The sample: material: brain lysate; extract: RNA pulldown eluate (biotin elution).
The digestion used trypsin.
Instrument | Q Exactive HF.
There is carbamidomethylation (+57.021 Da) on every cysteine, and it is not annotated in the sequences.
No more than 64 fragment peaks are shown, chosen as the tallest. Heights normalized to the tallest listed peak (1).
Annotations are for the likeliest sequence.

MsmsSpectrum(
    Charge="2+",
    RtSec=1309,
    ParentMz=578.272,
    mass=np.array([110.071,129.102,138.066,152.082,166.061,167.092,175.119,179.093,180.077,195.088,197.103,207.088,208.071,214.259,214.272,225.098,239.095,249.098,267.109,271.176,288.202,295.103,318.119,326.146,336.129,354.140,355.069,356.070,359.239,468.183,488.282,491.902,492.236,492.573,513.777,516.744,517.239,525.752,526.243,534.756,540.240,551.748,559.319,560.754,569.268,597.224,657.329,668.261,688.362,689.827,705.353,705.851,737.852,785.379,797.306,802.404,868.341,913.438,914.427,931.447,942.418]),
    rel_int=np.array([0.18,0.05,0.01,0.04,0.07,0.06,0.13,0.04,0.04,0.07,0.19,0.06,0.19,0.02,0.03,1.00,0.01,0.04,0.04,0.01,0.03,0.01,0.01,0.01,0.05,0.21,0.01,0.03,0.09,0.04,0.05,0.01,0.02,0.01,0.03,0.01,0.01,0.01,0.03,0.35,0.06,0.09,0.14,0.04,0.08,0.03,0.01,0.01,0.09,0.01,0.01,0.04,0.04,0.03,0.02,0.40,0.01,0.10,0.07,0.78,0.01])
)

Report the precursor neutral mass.
Multiplying (m/z − 1.00728) by 2 gives a neutral mass of 1154.529 Da.

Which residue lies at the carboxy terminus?
Arginine, written R.

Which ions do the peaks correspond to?
110.071 is Imm-H, 175.119 is y1, 197.103 is a2, 207.088 is b2-18, 225.098 is b2, 249.098 is internal HE-18, 267.109 is internal HE, 271.176 is y2-17, 288.202 is y2, 326.146 is a3, 336.129 is b3-18, 354.140 is b3, 359.239 is y3, 468.183 is b4, 488.282 is y4, 525.752 is y9-18^2, 526.243 is y9-17^2, 534.756 is y9^2, 559.319 is y5, 569.268 is p-18^2, 597.224 is b5, 668.261 is b6, 688.362 is y6, 785.379 is y7-17, 797.306 is b7, 802.404 is y7, 868.341 is b8, 913.438 is y8-18, 914.427 is y8-17, 931.447 is y8

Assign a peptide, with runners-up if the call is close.
- SHENEAEALR, 0.99

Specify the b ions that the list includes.
b2, b3, b4, b5, b6, b7 and b8.

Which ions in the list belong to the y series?
y1, y2, y3, y4, y5, y6, y7, y8 and y9.

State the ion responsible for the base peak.
m/z 225.098 is identified as b2, representing the first 2 residues (SH), charge 1+.

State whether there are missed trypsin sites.
The peptide contains none.